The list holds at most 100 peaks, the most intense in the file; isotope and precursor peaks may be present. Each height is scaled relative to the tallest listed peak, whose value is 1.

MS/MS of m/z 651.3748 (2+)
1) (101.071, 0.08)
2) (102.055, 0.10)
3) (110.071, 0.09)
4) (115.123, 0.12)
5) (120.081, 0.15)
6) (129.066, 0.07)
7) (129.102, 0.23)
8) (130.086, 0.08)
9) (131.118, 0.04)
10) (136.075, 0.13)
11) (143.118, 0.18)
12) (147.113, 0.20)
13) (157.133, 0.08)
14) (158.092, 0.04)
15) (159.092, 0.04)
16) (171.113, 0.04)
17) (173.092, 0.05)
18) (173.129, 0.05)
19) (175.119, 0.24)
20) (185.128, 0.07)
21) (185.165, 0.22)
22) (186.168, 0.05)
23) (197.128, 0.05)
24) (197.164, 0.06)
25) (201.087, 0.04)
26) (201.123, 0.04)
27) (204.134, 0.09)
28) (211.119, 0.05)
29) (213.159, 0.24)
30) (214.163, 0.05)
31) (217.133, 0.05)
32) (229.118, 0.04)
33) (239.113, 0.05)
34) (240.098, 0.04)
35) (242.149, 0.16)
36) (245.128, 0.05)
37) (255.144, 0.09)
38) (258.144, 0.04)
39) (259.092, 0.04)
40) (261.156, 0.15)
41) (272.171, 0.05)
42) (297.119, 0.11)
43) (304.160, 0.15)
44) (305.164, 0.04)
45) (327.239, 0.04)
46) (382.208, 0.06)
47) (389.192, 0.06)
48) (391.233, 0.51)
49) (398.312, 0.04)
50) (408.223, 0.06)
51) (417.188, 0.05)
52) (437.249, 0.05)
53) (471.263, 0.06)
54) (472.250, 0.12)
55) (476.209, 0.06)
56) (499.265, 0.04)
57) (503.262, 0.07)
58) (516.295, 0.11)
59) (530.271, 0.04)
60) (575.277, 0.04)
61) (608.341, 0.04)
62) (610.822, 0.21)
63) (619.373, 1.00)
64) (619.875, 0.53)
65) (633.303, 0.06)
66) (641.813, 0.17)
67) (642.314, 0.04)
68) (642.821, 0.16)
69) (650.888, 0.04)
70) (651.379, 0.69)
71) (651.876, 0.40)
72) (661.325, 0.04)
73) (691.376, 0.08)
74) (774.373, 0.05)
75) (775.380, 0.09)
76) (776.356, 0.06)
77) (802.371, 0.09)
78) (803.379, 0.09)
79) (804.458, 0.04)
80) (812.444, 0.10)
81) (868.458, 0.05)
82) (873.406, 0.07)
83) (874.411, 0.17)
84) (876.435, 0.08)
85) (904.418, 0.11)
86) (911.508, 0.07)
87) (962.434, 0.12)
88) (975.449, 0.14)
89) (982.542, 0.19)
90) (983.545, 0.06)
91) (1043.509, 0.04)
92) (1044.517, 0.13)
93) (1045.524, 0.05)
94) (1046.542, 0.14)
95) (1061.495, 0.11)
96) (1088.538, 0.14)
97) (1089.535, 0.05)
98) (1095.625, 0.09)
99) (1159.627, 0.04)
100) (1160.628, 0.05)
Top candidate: K(me)LAVNM(ox)VPFPR
Confidence: about even
Measured neutral mass: 1300.735 Da
Identified fragments: a1 115.123 | immonium F 120.081 | y1-NH3 158.092 | y1 175.119 | y2-NH3 255.144 | y2 272.171 | b3 327.239 | y4-NH3 499.265 | y4 516.295 | p-CH4SO(2+) 619.373 | p-CH4SO(2+)+i 619.875 | y7-CH4SO 812.444 | y7 876.435 | y8-CH4SO 911.508 | y9-CH4SO 982.542 | y9-CH4SO+i 983.545 | y9 1046.542 | y10-CH4SO 1095.625 | y10 1159.627 | y10+i 1160.628

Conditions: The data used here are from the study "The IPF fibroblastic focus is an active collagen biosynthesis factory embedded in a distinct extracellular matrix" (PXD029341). Sample source (organism): Homo sapiens. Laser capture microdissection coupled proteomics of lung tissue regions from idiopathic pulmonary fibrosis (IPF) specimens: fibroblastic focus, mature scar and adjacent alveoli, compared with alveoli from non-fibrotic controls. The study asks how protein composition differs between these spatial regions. Sample details: material: lung tissue, laser capture microdissected; clinical group: non-fibrotic control. Peptides were generated by digestion with trypsin. How were the spectra acquired? On Q Exactive HF, using HCD.